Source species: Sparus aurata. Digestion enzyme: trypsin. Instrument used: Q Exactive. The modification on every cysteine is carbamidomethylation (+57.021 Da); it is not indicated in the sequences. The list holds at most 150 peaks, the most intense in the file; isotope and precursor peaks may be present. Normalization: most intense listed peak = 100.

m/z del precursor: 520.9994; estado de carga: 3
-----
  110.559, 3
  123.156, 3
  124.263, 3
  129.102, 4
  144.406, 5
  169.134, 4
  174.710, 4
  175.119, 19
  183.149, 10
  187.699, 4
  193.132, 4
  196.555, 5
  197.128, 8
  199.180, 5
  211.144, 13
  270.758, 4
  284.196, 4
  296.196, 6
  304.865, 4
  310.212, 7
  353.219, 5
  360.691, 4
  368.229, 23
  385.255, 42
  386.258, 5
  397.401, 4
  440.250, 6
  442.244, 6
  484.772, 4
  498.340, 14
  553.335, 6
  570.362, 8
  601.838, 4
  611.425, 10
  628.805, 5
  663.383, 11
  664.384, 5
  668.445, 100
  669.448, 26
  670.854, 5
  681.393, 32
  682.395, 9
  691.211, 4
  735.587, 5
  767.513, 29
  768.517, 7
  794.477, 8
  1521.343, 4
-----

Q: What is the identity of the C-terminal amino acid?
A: It is arginine (R).

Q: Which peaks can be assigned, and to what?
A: [(175.119, "y1 +R"), (385.255, "y3 +PL"), (193.132, "y3^2"), (498.340, "y4 +I"), (611.425, "y5 +L"), (668.445, "y6 +G"), (767.513, "y7 +V"), (211.144, "b2 +LP"), (310.212, "b3 +V"), (553.335, "b6 +VGS"), (681.393, "b7 +Q"), (794.477, "b8 +I"), (368.229, "y3-17"), (663.383, "b7-18"), (183.149, "a2"), (169.134, "int(PV-28)"), (197.128, "int(PV)"), (284.196, "int(GLI)"), (296.196, "int(PVV)"), (353.219, "int(PVVG)"), (440.250, "int(PVVGS)"), (386.258, "y3 13C"), (664.384, "b7-18 13C"), (669.448, "y6 13C"), (682.395, "b7 13C"), (768.517, "y7 13C")]

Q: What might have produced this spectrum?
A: LPVVGSQIVGLIPLR, 0.99

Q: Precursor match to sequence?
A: The error is 0.0 ppm relative to the theoretical m/z of 520.9994.